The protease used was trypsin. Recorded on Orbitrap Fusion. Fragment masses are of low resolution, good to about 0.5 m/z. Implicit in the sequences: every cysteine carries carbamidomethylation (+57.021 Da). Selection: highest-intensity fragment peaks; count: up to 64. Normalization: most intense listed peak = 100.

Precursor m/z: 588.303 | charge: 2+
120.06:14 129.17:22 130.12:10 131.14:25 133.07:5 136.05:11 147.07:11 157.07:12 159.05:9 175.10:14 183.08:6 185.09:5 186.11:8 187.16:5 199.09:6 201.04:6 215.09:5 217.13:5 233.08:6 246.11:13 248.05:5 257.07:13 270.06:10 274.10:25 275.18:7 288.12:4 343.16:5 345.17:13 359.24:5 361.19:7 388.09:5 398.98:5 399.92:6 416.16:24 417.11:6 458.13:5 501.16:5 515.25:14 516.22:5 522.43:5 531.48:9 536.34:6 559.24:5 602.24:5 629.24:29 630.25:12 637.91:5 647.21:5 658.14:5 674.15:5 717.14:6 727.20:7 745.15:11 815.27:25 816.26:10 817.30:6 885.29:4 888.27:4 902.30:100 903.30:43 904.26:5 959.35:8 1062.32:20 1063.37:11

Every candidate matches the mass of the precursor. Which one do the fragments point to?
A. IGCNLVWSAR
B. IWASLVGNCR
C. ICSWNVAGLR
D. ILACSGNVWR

The peptide is ICSWNVAGLR (C). Looking at matched b and y ions, we get 4 for A, 6 for B, 13 for C and 8 for D.

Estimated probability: 0.99
Peak labels: 175.10 y1, 288.12 y2, 345.17 y3, 416.16 y4, 515.25 y5, 629.24 y6, 815.27 y7, 902.30 y8, 1062.32 y9, 274.10 b2, 361.19 b3, 888.27 b8, 157.07 y1-H2O, 270.06 y2-H2O, 885.29 y8-NH3, 343.16 b3-H2O, 246.11 a2, 159.05 W immonium, 417.11 y4 isotope, 516.22 y5 isotope, 630.25 y6 isotope, 816.26 y7 isotope, 903.30 y8 isotope, 1063.37 y9 isotope